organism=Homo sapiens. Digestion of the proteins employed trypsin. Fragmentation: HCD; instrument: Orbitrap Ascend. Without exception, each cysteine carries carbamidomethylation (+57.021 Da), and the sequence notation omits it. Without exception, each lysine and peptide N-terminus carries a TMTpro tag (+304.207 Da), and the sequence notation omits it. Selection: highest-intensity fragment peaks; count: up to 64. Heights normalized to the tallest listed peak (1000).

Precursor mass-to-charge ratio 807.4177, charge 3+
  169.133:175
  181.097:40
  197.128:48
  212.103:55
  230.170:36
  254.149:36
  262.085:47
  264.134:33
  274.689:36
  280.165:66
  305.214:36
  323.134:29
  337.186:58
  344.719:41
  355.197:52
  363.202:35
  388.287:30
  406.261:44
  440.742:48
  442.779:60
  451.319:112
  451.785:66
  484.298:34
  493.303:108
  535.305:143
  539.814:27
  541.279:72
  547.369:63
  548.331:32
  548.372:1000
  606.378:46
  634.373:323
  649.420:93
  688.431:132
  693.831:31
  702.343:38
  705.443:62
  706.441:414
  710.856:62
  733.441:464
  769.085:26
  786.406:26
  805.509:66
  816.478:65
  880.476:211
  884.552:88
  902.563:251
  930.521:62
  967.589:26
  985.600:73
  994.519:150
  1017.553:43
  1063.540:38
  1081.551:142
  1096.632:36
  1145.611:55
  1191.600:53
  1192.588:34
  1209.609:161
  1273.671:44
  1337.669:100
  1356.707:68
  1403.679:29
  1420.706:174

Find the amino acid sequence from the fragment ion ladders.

Neutral mass 2419.231 Da (precursor m/z 807.4177, 3+).

y series, read from the C-terminus, starting from water plus a proton (19.018):
y1 451.319: +432.301 = K(+304.21)
y2 548.372: +97.053 = P
y3 649.420: +101.048 = T
y4 706.441: +57.021 = G
y5 805.509: +99.068 = V
y6 902.563: +97.054 = P
From the final y ion to the full peptide (MH+): 1517.68 = a gap, left open

b ions in order from the N-terminus, measured from a proton (1.007):
b1 406.261: +405.254 = T with the terminal +304.21
b2 535.305: +129.044 = E
b3 634.373: +99.068 = V
b4 733.441: +99.068 = V
b5 880.476: +147.035 = M(+15.99)
b6 994.519: +114.043 = N
b7 1081.551: +87.032 = S
b8 1209.609: +128.058 = Q
b9 1337.669: +128.060 = Q

Between the cleavages of b 1337.669 and y 902.563, by the precursor mass: 181.01 = T(+79.97)

The matched peptide is TEVVM(ox)NSQQT(ph)PVGTPK, calculated mass 2419.232 Da.

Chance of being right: 99%
Peaks accounted for:
ion	m/z
int(PV-CO)	169.133
int(PV)	197.128
int(PVG)	254.149
int(M(ox)N)	262.085
y2++	274.689
intact tag	305.214
y4-H2O++	344.719
int(PVGT)	355.197
b1+	406.261
y6-H2O++	442.779
y1+	451.319
y6++	451.785
y7-H3PO4++	493.303
b2+	535.305
y2+	548.372
a3+	606.378
b3+	634.373
y3+	649.420
y4-H2O+	688.431
a4+	705.443
y4+	706.441
b4+	733.441
y5+	805.509
b5-CH4SO+	816.478
b5+	880.476
y6-H2O+	884.552
y6+	902.563
b6-CH4SO+	930.521
y7-H3PO4+	985.600
b6+	994.519
b7-CH4SO+	1017.553
b7-H2O+	1063.540
b7+	1081.551
b8-CH4SO+	1145.611
b8-H2O+	1191.600
b8-NH3+	1192.588
b8+	1209.609
b9-CH4SO+	1273.671
b9+	1337.669
b10-H3PO4+	1420.706